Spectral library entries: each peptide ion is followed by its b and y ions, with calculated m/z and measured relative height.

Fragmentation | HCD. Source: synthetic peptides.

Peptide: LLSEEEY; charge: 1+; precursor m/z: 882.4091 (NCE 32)
182.081[82] = y1
227.175[100] = b2
311.124[20] = y2
314.207[51] = b3
440.166[9] = y3
443.250[21] = b4
572.293[24] = b5
701.335[13] = b6

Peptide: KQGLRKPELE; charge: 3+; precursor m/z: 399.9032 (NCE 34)
148.060[100] = y1
257.161[2] = b2
261.145[23] = y2
292.187[9] = b5^2
356.235[2] = b6^2
404.761[5] = b7^2
469.283[26] = b8^2
471.274[18] = y8^2
487.240[2] = y4
525.825[11] = b9^2
535.304[30] = y9^2
583.367[9] = b5
711.462[1] = b6
937.558[1] = b8
941.541[2] = y8

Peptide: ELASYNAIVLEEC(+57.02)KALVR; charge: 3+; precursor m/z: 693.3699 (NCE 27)
175.119[8] = y1
243.134[34] = b2
274.187[3] = y2
314.171[6] = b3
373.721[1] = y6^2
387.271[3] = y3
401.203[1] = b4
438.242[1] = y7^2
458.309[6] = y4
502.763[7] = y8^2
559.305[20] = y9^2
586.404[2] = y5
608.840[39] = y10^2
665.382[44] = y11^2
700.900[45] = y12^2
746.434[6] = y6
757.922[100] = y13^2
839.453[64] = y14^2
875.477[10] = y7
882.969[80] = y15^2
918.488[98] = y16^2
975.030[2] = y17^2
1004.519[16] = y8
1117.603[20] = y9
1216.672[19] = y10
1329.756[5] = y11
1400.793[1] = y12

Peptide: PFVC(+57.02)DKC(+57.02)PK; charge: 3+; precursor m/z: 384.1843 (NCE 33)
147.113[34] = y1
244.166[57] = y2
245.128[45] = b2
266.649[3] = y4^2
344.197[11] = b3
404.178[73] = y6^2
453.712[36] = y7^2
504.228[4] = b4
527.246[17] = y8^2
532.291[40] = y4
619.254[6] = b5
647.318[34] = y5
747.349[2] = b6
807.349[100] = y6
906.417[14] = y7

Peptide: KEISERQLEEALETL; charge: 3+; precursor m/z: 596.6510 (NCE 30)
132.102[34] = y1
233.150[58] = y2
258.145[2] = b2
362.192[2] = y3
371.229[2] = b3
492.777[2] = b8^2
557.299[8] = b9^2
621.820[25] = b10^2
657.338[100] = b11^2
713.880[66] = b12^2
778.402[71] = b13^2
828.926[19] = b14^2
830.425[2] = y14^2
871.463[1] = b7
984.547[2] = b8
1113.590[2] = b9
1242.632[2] = b10
1313.670[3] = b11
1426.754[1] = b12

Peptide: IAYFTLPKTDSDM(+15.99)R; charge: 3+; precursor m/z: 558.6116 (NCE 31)
175.119[4] = y1
185.128[51] = b2
322.154[56] = y2
348.192[8] = b3
434.695[4] = y7^2
483.221[84] = y8^2
524.213[16] = y4
539.763[18] = y9^2
590.287[29] = y10^2
596.308[3] = b5
639.240[8] = y5
663.822[34] = y11^2
740.288[22] = y6
745.353[66] = y12^2
780.872[46] = y13^2
868.383[8] = y7
965.436[100] = y8
1078.520[4] = y9
1179.567[7] = y10
1326.636[1] = y11

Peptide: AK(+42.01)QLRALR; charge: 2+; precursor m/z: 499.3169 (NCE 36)
175.119[100] = y1
242.150[74] = b2
288.203[6] = y2
320.200[11] = b5^2
355.719[4] = b6^2
359.240[18] = y3
370.208[19] = b3
463.798[17] = y7^2
639.394[21] = b5
710.431[21] = b6
823.515[30] = b7

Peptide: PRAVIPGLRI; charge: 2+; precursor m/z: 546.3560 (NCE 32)
132.102[6] = y1
254.161[55] = b2
288.203[3] = y2
325.198[6] = b3
346.216[3] = b7^2
424.267[11] = b4
480.809[71] = b9^2
497.830[17] = y9^2
537.351[100] = b5
555.361[66] = y5
668.445[19] = y6
691.425[26] = b7
767.514[21] = y7
838.551[93] = y8

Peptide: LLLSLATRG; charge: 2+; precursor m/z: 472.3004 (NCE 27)
227.175[83] = b2
333.188[7] = y3
340.259[10] = b3
359.216[6] = y7^2
404.225[41] = y4
427.292[10] = b4
517.309[36] = y5
604.341[75] = y6
717.425[100] = y7
830.509[12] = y8

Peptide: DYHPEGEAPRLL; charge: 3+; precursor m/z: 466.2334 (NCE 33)
132.102[33] = y1
245.186[3] = y2
249.674[26] = y4^2
285.192[3] = y5^2
401.287[7] = y3
416.156[34] = b3
498.340[100] = y4
559.801[1] = y10^2
569.377[22] = y5
642.252[5] = b5
698.420[1] = y6
699.273[10] = b6
755.441[3] = y7
828.316[18] = b7
899.353[1] = b8

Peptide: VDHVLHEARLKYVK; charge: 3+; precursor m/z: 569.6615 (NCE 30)
147.113[42] = y1
215.103[8] = b2
246.181[8] = y2
352.162[64] = b3
439.285[63] = y7^2
451.230[15] = b4
503.806[10] = y8^2
572.335[32] = y9^2
628.877[100] = y10^2
649.870[22] = b11^2
678.411[83] = y11^2
731.402[29] = b12^2
746.941[44] = y12^2
780.936[41] = b13^2
804.454[25] = y13^2
830.416[12] = b7

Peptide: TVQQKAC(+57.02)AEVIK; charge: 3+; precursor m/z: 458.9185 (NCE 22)
147.113[4] = y1
201.123[30] = b2
329.182[2] = b3
359.265[1] = y3
459.758[5] = y8^2
523.787[11] = y9^2
559.345[2] = y5
587.816[100] = y10^2
637.350[9] = y11^2
719.376[3] = y6
790.413[3] = y7
918.508[3] = y8

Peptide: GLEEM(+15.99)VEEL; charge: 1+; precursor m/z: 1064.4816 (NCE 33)
132.102[15] = y1
171.113[88] = b2
261.145[15] = y2
300.155[74] = b3
429.198[100] = b4
576.233[95] = b5
675.302[40] = b6
804.344[16] = b7